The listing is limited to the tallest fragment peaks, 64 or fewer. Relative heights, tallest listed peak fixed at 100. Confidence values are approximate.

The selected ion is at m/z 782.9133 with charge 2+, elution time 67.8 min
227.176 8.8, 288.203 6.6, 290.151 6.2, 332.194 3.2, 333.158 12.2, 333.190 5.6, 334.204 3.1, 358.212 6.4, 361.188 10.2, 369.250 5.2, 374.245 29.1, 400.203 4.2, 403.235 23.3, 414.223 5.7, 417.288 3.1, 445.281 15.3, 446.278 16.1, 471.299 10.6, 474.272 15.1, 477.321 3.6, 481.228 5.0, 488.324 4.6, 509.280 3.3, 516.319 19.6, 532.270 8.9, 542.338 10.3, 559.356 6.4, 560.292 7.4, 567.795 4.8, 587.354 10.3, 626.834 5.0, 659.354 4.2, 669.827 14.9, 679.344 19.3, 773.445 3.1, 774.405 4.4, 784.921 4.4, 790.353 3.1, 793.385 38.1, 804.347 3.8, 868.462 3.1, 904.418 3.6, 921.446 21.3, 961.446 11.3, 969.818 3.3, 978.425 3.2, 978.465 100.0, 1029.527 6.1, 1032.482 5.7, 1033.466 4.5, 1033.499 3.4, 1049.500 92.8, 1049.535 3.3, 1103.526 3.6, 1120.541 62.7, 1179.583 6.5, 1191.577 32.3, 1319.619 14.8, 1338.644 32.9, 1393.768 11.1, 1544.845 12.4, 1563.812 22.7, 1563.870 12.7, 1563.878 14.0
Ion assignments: 227.18 b2+ | 288.20 y2+ | 290.15 internal FAA | 361.19 internal FAAA | 374.25 b3+ | 403.24 y3+ | 417.29 a4+ | 445.28 b4+ | 481.23 y8-NH3++ | 488.32 a5+ | 516.32 b5+ | 532.27 y4+ | 587.35 b6+ | 669.83 y12++ | 679.34 y5+ | 774.41 p-NH3++ | 793.39 y6+ | 868.46 b9-H2O+ | 904.42 y7-NH3+ | 921.45 y7+ | 961.45 y8-NH3+ | 978.47 y8+ | 1032.48 y9-NH3+ | 1049.50 y9+ | 1120.54 y10+ | 1191.58 y11+ | 1338.64 y12+
Interpretation: LIFAAAGQNFEDIR
Assignment confidence: confident, 99%
Next best: none
Modified residues: none
Error: +4.8 ppm
Matched intensity: 69%
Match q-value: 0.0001

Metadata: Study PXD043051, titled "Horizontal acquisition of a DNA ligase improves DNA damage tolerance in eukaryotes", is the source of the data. Source organism: Adineta vaga. Recorded for this sample: material: whole animal soluble protein extract. The protease used was trypsin. The instrument was timsTOF Pro.